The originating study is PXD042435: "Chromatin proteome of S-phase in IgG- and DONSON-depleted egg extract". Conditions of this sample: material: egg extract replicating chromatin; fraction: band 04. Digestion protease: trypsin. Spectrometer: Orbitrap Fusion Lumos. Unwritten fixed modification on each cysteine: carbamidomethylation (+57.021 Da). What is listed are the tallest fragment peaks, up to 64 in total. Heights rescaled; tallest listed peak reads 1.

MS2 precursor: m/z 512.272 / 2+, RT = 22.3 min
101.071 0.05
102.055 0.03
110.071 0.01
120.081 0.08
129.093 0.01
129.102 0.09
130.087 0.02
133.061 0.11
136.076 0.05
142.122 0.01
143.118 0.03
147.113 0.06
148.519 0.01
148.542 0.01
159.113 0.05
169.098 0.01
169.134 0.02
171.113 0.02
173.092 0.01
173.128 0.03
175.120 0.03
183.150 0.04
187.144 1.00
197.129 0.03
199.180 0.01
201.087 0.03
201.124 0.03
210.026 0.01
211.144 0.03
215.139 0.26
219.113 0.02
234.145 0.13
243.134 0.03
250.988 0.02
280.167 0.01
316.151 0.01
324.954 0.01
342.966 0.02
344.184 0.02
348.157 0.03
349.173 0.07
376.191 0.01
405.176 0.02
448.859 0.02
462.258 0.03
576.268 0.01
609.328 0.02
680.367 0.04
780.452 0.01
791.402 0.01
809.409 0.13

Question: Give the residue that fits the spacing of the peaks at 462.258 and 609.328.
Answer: Subtraction gives 147.070, which matches the residue mass of phenylalanine (F) (147.068).

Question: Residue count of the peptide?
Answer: 9 residues.

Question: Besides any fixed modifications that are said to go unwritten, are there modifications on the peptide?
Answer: None to report.

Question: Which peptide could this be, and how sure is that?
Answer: TLEAFLDSK, near certain, 99%

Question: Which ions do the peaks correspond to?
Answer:
mz,ion
102.055,Imm-E
120.081,Imm-F
129.102,y1-H2O
130.087,y1-NH3
147.113,y1
173.092,internal-EA-CO
187.144,a2
197.129,b2-H2O
201.087,internal-EA
215.139,b2
219.113,internal-AF
234.145,y2
243.134,internal-LE
316.151,internal-LDS
344.184,b3
348.157,internal-EAF
349.173,y3
376.191,internal-FLD
462.258,y4
609.328,y5
680.367,y6
791.402,y7-H2O
809.409,y7

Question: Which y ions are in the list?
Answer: y1, y2, y3, y4, y5, y6 and y7.

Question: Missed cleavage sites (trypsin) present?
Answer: Count: 0.